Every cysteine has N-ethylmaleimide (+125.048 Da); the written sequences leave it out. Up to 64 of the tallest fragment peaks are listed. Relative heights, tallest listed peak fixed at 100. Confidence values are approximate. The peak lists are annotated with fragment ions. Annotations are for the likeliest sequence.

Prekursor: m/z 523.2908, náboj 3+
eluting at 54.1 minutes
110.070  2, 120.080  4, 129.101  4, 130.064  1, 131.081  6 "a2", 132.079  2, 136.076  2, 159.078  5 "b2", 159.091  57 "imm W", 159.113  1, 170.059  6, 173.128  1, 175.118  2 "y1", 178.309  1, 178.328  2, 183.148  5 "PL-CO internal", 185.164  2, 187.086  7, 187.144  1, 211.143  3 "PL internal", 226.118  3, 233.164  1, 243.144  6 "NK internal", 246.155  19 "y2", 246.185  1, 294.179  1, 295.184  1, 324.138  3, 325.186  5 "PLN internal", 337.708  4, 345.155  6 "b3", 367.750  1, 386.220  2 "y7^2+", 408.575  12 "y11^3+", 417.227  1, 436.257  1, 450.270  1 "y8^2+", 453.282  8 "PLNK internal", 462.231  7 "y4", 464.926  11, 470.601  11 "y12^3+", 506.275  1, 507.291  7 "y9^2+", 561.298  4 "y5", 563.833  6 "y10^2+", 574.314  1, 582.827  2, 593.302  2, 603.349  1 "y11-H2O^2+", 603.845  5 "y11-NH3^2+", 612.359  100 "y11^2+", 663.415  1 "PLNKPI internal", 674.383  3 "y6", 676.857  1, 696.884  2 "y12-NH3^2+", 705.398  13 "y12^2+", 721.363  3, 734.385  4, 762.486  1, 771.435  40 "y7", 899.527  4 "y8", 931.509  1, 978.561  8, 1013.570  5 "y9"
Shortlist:
* SAWPLNKPIVTDAR 99%
Formula: C71H114N20O20
Precursor error: -0.8 ppm
Intensity explained: 79%
Bond coverage: 11 of 13
Termini: one end was not made by the enzyme
Residues whose order the peaks leave open: S1-A2, T11-D12

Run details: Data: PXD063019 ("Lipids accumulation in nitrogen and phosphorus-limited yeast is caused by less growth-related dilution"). The study covers Yarrowia lipolytica and Rhodotorula toruloides. The protease here was trypsin. Precursor fragmentation: HCD.